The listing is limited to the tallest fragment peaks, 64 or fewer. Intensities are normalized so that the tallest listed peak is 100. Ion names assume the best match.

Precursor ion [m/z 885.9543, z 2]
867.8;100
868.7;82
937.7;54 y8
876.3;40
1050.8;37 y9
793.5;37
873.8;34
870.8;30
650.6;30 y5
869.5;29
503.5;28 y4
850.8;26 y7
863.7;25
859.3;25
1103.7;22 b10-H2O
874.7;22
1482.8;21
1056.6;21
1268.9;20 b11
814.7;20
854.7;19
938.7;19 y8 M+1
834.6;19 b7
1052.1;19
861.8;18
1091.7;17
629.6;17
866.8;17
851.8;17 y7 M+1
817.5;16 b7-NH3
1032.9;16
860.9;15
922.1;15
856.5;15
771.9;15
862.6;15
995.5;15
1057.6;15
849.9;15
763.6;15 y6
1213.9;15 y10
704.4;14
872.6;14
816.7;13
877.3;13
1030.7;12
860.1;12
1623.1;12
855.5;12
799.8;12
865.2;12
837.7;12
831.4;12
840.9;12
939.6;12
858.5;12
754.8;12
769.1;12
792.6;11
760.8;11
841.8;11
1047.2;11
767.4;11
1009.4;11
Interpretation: LDQNSYLSSLFSLQR
Confidence in the match: secure, 99%
Other candidates: none close
Modified residues: none; Matched intensity: 24%; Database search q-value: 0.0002; Observed mass: 1769.894 Da; Stretches of unproven order: L1-S5, S12-R15

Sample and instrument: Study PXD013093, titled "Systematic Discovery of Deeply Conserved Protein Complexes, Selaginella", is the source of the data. The material is from Selaginella moellendorffii. Protease for the digest: trypsin. Recorded on Orbitrap Fusion Lumos. MS2 resolution: low (0.5 m/z tolerance).